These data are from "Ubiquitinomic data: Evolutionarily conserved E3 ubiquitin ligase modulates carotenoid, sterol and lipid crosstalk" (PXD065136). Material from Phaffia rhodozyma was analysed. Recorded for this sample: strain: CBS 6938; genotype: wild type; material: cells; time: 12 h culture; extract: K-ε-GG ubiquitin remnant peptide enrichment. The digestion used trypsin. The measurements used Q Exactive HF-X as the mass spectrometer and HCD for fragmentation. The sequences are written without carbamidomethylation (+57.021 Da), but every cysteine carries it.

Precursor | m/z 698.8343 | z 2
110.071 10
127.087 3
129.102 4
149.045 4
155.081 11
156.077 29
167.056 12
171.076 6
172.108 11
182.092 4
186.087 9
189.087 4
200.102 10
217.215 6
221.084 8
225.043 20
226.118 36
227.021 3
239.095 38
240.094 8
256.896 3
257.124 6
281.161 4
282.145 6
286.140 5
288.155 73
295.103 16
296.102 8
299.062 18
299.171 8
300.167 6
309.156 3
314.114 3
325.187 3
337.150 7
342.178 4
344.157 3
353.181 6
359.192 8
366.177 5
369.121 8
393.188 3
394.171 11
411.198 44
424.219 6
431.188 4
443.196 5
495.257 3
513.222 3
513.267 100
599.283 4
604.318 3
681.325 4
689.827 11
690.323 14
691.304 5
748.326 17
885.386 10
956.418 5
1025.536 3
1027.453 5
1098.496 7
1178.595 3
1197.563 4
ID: QAVAAAHGPYSSTH
Confidence: secure, 99%
Mods: none
Elemental formula: C60H89N19O20
Mass error: +0.7 ppm
Protein: Phosphatidylinositol transfer protein SEC14 and related proteins (A0A0F7SIF2)
Species: Phaffia rhodozyma
Peak assignments:
110.071 10 immonium H
127.087 3 ?
129.102 4 ?
149.045 4 ?
155.081 11 ?
156.077 29 y1
167.056 12 ?
171.076 6 ?
172.108 11 a2
182.092 4 b2-18
186.087 9 ?
189.087 4 ?
200.102 10 b2
217.215 6 ?
221.084 8 ?
225.043 20 ?
226.118 36 ?
227.021 3 ?
239.095 38 ?
240.094 8 ?
256.896 3 ?
257.124 6 y2
281.161 4 b3-18
282.145 6 b3-17
286.140 5 ?
288.155 73 ?
295.103 16 ?
296.102 8 ?
299.062 18 ?
299.171 8 b3
300.167 6 ?
309.156 3 ?
314.114 3 ?
325.187 3 ?
337.150 7 ?
342.178 4 ?
344.157 3 y3
353.181 6 b4-17
359.192 8 ?
366.177 5 ?
369.121 8 ?
393.188 3 ?
394.171 11 ?
411.198 44 ?
424.219 6 b5-17
431.188 4 y4
443.196 5 y8^2+
495.257 3 b6-17
513.222 3 ?
513.267 100 ?
599.283 4 y12^2+
604.318 3 ?
681.325 4 ?
689.827 11 prec-18^2+
690.323 14 prec-17^2+
691.304 5 y6
748.326 17 y7
885.386 10 y8
956.418 5 y9
1025.536 3 ?
1027.453 5 y10
1098.496 7 y11
1178.595 3 ?
1197.563 4 y12